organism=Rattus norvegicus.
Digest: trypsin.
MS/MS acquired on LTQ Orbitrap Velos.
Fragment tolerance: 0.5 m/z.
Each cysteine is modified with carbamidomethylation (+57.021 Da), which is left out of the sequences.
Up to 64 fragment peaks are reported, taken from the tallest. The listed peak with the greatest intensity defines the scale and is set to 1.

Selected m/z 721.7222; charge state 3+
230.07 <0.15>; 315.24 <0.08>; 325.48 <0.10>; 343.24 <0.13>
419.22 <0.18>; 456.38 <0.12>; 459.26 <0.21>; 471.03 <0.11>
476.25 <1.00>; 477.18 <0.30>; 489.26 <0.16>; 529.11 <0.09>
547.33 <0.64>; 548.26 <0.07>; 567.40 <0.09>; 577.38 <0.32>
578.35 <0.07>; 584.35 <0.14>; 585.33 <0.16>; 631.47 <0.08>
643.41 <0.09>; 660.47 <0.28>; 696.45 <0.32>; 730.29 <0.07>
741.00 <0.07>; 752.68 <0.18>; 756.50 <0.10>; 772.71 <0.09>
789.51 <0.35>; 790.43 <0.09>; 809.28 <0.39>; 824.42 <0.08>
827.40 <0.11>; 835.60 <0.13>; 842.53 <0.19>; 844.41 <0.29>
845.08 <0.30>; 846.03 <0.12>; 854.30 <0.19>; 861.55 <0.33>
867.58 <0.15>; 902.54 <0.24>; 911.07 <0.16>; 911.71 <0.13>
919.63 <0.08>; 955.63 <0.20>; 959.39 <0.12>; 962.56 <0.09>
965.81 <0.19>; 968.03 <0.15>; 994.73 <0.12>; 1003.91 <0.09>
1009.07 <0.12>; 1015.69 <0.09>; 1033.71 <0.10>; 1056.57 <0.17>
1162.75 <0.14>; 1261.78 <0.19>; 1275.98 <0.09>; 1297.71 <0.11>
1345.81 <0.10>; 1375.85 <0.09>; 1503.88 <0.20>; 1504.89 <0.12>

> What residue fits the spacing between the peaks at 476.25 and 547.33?
The gap equals 71.08 and corresponds to alanine (A), which has a residue mass of 71.04.

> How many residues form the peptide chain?
The peptide has 20 residues.

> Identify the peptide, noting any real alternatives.
RFGDAASLLLSLM[Oxidation]TSQIAPR
Confidence: 99%

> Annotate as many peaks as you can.
343.24,y3
456.38,y4
459.26,b4-NH3
476.25,b4
477.18,b4 13C
547.33,b5
548.26,b5 13C
567.40,y5-NH3
584.35,y5
696.45,b13 2+
730.29,y13 2+
809.28,y15 2+
835.60,y16-H2O 2+
844.41,y16 2+
854.30,b16 2+
911.07,b17 2+
919.63,y8
1003.91,y19 2+
1345.81,y12

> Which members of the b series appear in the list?
b4, b5, b13, b16 and b17.

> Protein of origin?
Nuclear pore complex protein Nup85 (Nup85, Q4QQS8), residues 552 to 571 (shared; other genes: 1).